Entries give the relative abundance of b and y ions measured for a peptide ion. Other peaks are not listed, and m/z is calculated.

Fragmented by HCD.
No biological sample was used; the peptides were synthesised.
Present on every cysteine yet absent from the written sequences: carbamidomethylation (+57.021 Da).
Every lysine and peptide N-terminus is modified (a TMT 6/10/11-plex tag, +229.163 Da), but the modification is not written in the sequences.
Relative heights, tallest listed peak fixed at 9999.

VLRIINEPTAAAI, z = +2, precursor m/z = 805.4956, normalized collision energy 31
[1407.8522, 112] (b11)
[1336.8149, 225] (b10)
[1281.7526, 112] (y12)
[1265.7778, 112] (b9)
[1067.6775, 674] (b7)
[938.6348, 225] (b6)
[824.5919, 337] (b5)
[739.9482, 6855] (b12++)
[711.5079, 112] (b4)
[704.4297, 9999] (b11++)
[668.9111, 5732] (b10++)
[633.3926, 2135] (b9++)
[598.4238, 225] (b3)
[582.8687, 562] (b8++)
[543.3137, 674] (y6)
[534.3423, 1686] (b7++)
[469.8211, 225] (b6++)
[442.3227, 225] (b2)
[345.2133, 112] (y4)
[329.2386, 449] (b1)
[274.1761, 225] (y3)
[203.1390, 1011] (y2)
[132.1019, 449] (y1)

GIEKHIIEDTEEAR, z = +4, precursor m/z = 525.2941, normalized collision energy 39
[962.4425, 900] (y8)
[849.3585, 1600] (y7)
[747.4401, 100] (b9++)
[720.3159, 900] (y6)
[625.4053, 100] (b7++)
[605.2889, 1400] (y5)
[568.8632, 800] (b6++)
[529.3184, 600] (b3)
[512.3212, 9999] (b5++)
[504.2412, 500] (y4)
[498.6291, 200] (b9+++)
[460.2868, 100] (b8+++)
[443.7917, 7797] (b4++)
[417.2726, 100] (b7+++)
[400.2757, 400] (b2)
[379.5779, 400] (b6+++)
[375.1987, 600] (y3)
[341.8832, 2099] (b5+++)
[287.1917, 100] (b1)
[246.1561, 1300] (y2)
[175.1190, 700] (y1)

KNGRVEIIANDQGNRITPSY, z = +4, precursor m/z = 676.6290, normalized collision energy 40
[1169.6714, 500] (b17++)
[1035.5217, 1000] (y9)
[984.5550, 1600] (b14++)
[907.4632, 2700] (y8)
[899.0228, 500] (b12++)
[850.4418, 800] (y7)
[841.4783, 400] (b19+++)
[834.9935, 9301] (b11++)
[780.1167, 1600] (b17+++)
[777.4800, 3100] (b10++)
[746.4341, 1999] (b16+++)
[736.3988, 400] (y6)
[720.4586, 3100] (b9++)
[708.7394, 6498] (b15+++)
[684.9400, 5200] (b8++)
[656.7057, 600] (b14+++)
[628.3979, 5400] (b7++)
[618.6915, 600] (b13+++)
[599.6843, 700] (b12+++)
[587.4281, 400] (b1)
[571.8560, 9999] (b6++)
[556.9981, 6098] (b11+++)
[518.6558, 2300] (b10+++)
[480.6415, 3300] (b9+++)
[467.2137, 900] (y4)
[457.8004, 1899] (b4++)
[456.9624, 3401] (b8+++)
[419.2677, 1899] (b7+++)
[381.5731, 5898] (b6+++)
[366.1660, 6201] (y3)
[305.5360, 700] (b4+++)
[294.2177, 400] (b1++)
[269.1132, 4199] (y2)
[182.0812, 6899] (y1)

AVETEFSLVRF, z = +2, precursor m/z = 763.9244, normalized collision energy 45
[1226.6416, 700] (y10)
[1127.5731, 500] (y9)
[998.5306, 800] (y8)
[993.5090, 1999] (b7)
[906.4770, 2900] (b6)
[768.4403, 1300] (y6)
[759.4086, 9501] (b5)
[630.3660, 3501] (b4)
[621.3719, 2199] (y5)
[534.3398, 500] (y4)
[529.3184, 6201] (b3)
[421.2558, 500] (y3)
[400.2757, 4299] (b2)
[322.1874, 1200] (y2)
[301.2073, 9999] (b1)
[166.0863, 1000] (y1)

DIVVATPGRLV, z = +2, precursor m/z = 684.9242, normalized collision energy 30
[1024.6514, 3300] (y10)
[911.5673, 3798] (y9)
[828.5028, 6298] (b6)
[812.4988, 5000] (y8)
[727.4551, 3401] (b5)
[713.4304, 4699] (y7)
[656.4180, 4899] (b4)
[642.3933, 1500] (y6)
[626.3848, 3501] (b10++)
[569.8427, 9999] (b9++)
[557.3496, 5497] (b3)
[541.3456, 2600] (y5)
[458.2812, 4599] (b2)
[345.1971, 7201] (b1)
[231.1703, 700] (y2)

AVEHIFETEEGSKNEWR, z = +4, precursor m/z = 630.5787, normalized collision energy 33
[927.4652, 1100] (y13++)
[870.9232, 8700] (y12++)
[797.3890, 3401] (y11++)
[779.4613, 300] (b5)
[732.8677, 3100] (y10++)
[707.8562, 100] (b10++)
[682.3438, 1200] (y9++)
[666.3773, 4799] (b4)
[643.3349, 200] (b9++)
[617.8225, 1000] (y8++)
[578.8137, 200] (b8++)
[553.3012, 1200] (y7++)
[529.3184, 5097] (b3)
[528.2898, 1100] (b7++)
[463.7685, 900] (b6++)
[400.2757, 400] (b2)
[390.2343, 2800] (b5++)
[361.1983, 1400] (y2)
[333.6923, 9999] (b4++)
[301.2073, 200] (b1)
[175.1190, 500] (y1)